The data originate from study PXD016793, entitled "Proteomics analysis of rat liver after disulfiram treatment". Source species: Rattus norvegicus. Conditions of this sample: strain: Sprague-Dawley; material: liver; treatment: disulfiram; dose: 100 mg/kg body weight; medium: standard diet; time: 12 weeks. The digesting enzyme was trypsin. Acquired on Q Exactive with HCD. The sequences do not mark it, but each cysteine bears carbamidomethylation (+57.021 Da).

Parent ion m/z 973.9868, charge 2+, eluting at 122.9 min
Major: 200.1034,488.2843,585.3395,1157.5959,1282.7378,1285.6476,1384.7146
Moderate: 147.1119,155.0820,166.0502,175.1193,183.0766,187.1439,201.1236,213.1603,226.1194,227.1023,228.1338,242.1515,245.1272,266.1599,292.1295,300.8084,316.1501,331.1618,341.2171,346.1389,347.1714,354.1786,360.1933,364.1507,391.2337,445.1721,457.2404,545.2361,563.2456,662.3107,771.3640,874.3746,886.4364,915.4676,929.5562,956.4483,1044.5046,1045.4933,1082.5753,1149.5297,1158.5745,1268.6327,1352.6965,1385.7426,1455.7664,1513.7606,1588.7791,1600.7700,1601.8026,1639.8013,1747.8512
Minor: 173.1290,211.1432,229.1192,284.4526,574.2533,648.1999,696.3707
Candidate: AQFSEVQLEW[Oxidation]QPPPFK, probability 75%; something unlisted, probability 25%
Identified fragments: 147.11 = y1 | 183.08 = b2-NH3 | 200.10 = b2 | 201.12 = int EV-CO | 226.12 = int QP | 228.13 = int VQ | 229.12 = int EV | 245.13 = int PF | 316.15 = int SEV | 341.22 = int VQL | 346.14 = int FSE-H2O | 347.17 = b3 | 364.15 = int FSE | 391.23 = y3 | 488.28 = y4 | 545.24 = b5-H2O | 563.25 = b5 | 585.34 = y5 | 662.31 = b6 | 696.37 = y6-NH3 | 886.44 = b8-NH3 | 915.47 = y7 | 1044.50 = y8 | 1157.60 = y9 | 1268.63 = y10-NH3 | 1285.65 = y10 | 1384.71 = y11 | 1513.76 = y12 | 1600.77 = y13 | 1747.85 = y14